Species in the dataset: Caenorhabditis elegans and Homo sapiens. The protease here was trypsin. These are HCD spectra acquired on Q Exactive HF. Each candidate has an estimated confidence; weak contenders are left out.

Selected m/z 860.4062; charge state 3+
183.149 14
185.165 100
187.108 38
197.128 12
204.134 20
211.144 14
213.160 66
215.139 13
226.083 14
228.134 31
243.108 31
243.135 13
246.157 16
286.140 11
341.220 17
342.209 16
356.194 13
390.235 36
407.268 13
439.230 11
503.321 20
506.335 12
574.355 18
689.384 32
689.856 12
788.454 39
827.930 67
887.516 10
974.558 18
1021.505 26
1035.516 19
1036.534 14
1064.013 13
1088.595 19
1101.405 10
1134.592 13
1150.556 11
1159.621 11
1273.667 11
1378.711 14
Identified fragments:
a2+ 185.165
y2-NH3+ 187.108
y2+ 204.134
b2+ 213.160
int. LE-CO 215.139
int. GGL 228.134
int. LE 243.135
int. GLD 286.140
y3+ 390.235
y4+ 503.321
y5+ 574.355
y6+ 689.384
y7+ 788.454
y8+ 887.516
y9+ 974.558
y10+ 1088.595
y11+ 1159.621
y12+ 1273.667
Match: VLEAGGLDC[Carbamidomethyl]DM[Oxidation]ENANSVVDALK[Carboxymethyl]GK
ID confidence: fair, 75%
Observed mass: 2578.197 Da